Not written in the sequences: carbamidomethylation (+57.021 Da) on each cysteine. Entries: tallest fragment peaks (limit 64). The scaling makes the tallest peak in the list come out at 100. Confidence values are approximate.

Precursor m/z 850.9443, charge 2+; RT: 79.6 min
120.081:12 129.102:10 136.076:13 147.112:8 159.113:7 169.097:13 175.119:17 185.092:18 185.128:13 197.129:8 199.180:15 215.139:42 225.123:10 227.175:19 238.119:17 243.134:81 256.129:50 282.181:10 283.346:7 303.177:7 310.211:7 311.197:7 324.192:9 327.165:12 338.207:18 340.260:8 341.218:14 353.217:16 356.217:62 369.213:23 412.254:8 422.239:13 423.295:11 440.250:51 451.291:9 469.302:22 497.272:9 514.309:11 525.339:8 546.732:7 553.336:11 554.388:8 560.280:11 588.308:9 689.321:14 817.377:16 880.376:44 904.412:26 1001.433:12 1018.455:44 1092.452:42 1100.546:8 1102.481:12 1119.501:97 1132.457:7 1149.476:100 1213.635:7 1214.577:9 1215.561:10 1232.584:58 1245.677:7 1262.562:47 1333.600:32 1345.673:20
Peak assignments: y1 175.119; int LL-CO 199.180; a2 215.139; b2-H2O 225.123; int LL 227.175; b2 243.134; y2 303.177; b3-H2O 338.207; int LLL 340.260; b3 356.217; b4-H2O 451.291; b4 469.302; y4 560.280; y5 689.321; y6 817.377; y7 904.412; y8-NH3 1001.433; y8 1018.455; y9-NH3 1102.481; y9 1119.501; y10-H2O 1214.577; y10-NH3 1215.561; y10 1232.584; y11 1345.673
Match: ELLLLTNSQEEQQR
Certainty: 99%
Calculated mass: 1699.8741 Da
Share of listed intensity explained: 47%
Bonds covered: 11 of 13
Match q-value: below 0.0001
Source protein: Rho-associated protein kinase 2 (rock2b, A0A8C4H4Z3)
Protein positions: 1397-1410
Observed mass: 1699.874 Da

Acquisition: This sample is of Dicentrarchus labrax origin. Sample details: material: liver; time: 85 days of feeding. Cleavage enzyme: trypsin. Instrument | Q Exactive.